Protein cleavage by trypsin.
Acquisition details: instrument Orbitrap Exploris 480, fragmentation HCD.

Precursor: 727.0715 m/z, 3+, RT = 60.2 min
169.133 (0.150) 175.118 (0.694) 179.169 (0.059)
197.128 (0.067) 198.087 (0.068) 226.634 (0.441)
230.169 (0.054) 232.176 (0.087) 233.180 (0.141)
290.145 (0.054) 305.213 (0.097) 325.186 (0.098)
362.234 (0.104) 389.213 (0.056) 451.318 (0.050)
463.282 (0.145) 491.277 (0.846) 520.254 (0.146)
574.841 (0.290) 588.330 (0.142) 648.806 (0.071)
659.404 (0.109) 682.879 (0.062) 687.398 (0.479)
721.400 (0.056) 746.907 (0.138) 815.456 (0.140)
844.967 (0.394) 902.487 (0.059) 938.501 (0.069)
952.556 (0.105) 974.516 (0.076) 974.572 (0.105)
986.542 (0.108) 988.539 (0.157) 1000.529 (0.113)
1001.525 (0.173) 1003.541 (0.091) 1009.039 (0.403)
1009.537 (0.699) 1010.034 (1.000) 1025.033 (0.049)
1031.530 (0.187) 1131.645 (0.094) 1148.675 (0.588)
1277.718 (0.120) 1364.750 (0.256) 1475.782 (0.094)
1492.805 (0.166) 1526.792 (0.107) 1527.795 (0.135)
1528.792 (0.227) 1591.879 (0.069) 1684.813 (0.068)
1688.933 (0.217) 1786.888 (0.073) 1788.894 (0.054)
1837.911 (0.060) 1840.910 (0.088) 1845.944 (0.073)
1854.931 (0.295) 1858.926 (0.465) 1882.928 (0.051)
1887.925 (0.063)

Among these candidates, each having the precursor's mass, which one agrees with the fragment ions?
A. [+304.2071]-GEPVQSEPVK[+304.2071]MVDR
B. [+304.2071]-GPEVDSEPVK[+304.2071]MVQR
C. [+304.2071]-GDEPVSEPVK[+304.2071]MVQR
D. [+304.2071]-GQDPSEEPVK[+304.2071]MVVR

Option A, [+304.2071]-GEPVQSEPVK[+304.2071]MVDR. Totals of matched b and y ions: 22 for A, 7 for B, 2 for C and 2 for D.

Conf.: 0.99
Ion assignments: 169.133 -> int(PV-CO), 175.118 -> y1, 197.128 -> int(PV), 290.145 -> y2, 305.213 -> cleaved tag, 325.186 -> int(PVQ), 362.234 -> b1, 389.213 -> y3, 463.282 -> a2, 491.277 -> b2, 520.254 -> y4, 574.841 -> y7^2, 588.330 -> b3, 659.404 -> a4, 682.879 -> y9^2, 687.398 -> b4, 721.400 -> prec-NH3^3, 746.907 -> y10^2, 815.456 -> b5, 844.967 -> y12^2, 902.487 -> b6, 952.556 -> y5, 1003.541 -> a7, 1031.530 -> b7, 1131.645 -> y7-NH3, 1148.675 -> y7, 1277.718 -> y8, 1364.750 -> y9, 1475.782 -> y10-NH3, 1492.805 -> y10, 1591.879 -> y11, 1688.933 -> y12